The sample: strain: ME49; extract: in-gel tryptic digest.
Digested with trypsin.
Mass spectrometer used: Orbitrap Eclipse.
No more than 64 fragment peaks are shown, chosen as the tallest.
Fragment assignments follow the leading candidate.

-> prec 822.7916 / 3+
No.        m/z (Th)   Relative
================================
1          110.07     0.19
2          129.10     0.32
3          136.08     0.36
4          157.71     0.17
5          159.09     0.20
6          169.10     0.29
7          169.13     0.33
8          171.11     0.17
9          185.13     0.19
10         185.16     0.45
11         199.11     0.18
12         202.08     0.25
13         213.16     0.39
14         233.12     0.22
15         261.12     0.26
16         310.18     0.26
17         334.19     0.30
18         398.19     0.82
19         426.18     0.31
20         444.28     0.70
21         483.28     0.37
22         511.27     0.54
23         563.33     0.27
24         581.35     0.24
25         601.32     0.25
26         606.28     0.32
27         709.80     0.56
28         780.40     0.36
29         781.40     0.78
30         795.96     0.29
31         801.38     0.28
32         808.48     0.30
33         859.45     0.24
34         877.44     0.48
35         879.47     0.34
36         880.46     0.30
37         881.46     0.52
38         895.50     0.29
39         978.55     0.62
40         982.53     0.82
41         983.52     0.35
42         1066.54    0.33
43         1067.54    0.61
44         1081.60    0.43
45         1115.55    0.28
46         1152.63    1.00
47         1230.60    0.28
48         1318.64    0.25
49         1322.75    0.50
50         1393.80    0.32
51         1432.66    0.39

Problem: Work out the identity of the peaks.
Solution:
444.28	y4
581.35	y5
808.48	y7
895.50	y8
982.53	y9
1081.60	y10
1152.63	y11
1322.75	y13
1393.80	y14
978.55	y20++
261.12	b2
398.19	b3
511.27	b4
601.32	b12++
879.47	b18++
129.10	y1-H2O
563.33	y5-H2O
334.19	b3-CH4SO
859.45	b8-H2O
483.28	a4
169.10	int(PA)
171.11	int(VA)
185.13	int(LA)
199.11	int(PT)
110.07	Imm-H

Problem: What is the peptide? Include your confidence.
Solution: LM[Oxidation]HLPAPTPVAGLAVSSVQHPSLK
Match confidence: 0.99